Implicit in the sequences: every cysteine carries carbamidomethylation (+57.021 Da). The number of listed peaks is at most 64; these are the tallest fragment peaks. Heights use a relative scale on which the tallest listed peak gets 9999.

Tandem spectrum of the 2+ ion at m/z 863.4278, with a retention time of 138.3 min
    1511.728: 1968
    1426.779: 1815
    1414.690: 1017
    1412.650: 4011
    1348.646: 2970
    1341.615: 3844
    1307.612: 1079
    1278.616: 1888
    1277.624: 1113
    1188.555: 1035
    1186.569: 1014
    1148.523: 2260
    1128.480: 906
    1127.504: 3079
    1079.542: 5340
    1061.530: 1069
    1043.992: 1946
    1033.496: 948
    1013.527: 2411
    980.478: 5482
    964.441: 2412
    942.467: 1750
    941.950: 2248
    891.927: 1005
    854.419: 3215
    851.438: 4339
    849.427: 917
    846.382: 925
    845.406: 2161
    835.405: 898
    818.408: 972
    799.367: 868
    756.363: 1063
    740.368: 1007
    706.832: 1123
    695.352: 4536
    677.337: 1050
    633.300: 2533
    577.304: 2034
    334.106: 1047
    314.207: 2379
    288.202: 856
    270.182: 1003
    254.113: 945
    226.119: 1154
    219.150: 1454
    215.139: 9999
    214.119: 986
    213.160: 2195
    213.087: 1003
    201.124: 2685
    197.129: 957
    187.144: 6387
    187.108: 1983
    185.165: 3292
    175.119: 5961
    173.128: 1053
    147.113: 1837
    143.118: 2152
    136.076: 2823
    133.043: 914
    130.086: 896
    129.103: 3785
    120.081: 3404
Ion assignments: [(215.139, "b2"), (187.144, "a2"), (175.119, "y1"), (980.478, "y9"), (1079.542, "y10"), (695.352, "y6"), (851.438, "y8"), (1412.650, "y13"), (1341.615, "y12"), (120.081, "immonium F"), (185.165, "int(LV-CO)"), (854.419, "parent-H2O++"), (1348.646, "y13-CH4SO"), (314.207, "b3"), (213.160, "int(LV)"), (187.108, "int(VS)"), (1511.728, "y14"), (706.832, "y13++"), (1061.530, "y10-H2O"), (756.363, "y14++"), (677.337, "y6-H2O"), (334.106, "int(AN(+0.98)M(+15.99))"), (197.129, "b2-H2O")]
Putative peptide: TLVAN(+0.98)M(+15.99)VEGVSQGFTR - very high
Modifications: deamidation on N5 and oxidation on M6; Monoisotopic mass: 1724.8403 Da; Mass error: +0.4 ppm; Matched intensity: 55%; Bonds covered: 8 of 15; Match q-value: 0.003; Neutral mass: 1724.841 Da

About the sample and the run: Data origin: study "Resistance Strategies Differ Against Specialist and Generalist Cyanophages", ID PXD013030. The sample: organism: Synechococcus; treatment: cyanophage infection. Proteins were subjected to digestion with trypsin. Instrument and fragmentation method: Q Exactive, HCD.